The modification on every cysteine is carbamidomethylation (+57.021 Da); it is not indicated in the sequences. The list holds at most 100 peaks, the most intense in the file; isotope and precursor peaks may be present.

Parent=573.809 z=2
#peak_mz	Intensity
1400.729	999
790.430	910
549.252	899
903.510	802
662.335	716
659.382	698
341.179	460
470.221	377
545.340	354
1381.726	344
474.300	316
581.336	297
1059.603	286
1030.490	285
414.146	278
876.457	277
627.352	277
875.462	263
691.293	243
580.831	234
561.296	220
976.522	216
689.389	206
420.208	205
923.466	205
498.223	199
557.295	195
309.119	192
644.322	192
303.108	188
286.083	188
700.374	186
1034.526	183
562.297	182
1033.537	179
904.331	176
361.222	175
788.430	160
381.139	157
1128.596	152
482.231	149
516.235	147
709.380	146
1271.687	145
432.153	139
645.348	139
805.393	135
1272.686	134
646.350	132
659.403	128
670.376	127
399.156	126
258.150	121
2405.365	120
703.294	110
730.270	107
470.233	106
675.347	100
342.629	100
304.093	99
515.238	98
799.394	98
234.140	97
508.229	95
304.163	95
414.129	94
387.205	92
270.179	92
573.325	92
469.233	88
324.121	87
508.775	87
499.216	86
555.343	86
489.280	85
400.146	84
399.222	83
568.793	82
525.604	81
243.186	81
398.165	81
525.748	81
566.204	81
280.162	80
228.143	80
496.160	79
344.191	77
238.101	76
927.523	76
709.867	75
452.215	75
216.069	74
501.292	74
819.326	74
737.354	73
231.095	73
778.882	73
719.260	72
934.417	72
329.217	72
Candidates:
#1 LGTSENALSVR	99%
Mods: none
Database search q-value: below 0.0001
From protein: Pre-rRNA-processing protein rix1 (rix1, P87243)
Protein's organism: Schizosaccharomyces pombe
Measured neutral mass: 1145.603 Da
Order taken from the database: S9-R11
Peak identities: y6 659.382; b4-H2O 341.179; b5-H2O 470.221; y5 545.340; y4 474.300; y8 875.462; y9 976.522; y10 1033.537; y3 361.222; y7 788.430; y3-NH3 344.191

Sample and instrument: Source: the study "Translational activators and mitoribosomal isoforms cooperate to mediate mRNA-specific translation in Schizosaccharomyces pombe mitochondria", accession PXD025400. Organism: Schizosaccharomyces pombe 927. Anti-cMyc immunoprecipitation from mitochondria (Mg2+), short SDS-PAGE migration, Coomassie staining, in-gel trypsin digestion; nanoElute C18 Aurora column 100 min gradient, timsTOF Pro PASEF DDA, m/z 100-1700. Sample details: material: mitochondria; extract: anti-cMyc immunoprecipitate. The proteins had been digested by trypsin. The mass spectrometer used for acquisition was timsTOF Pro.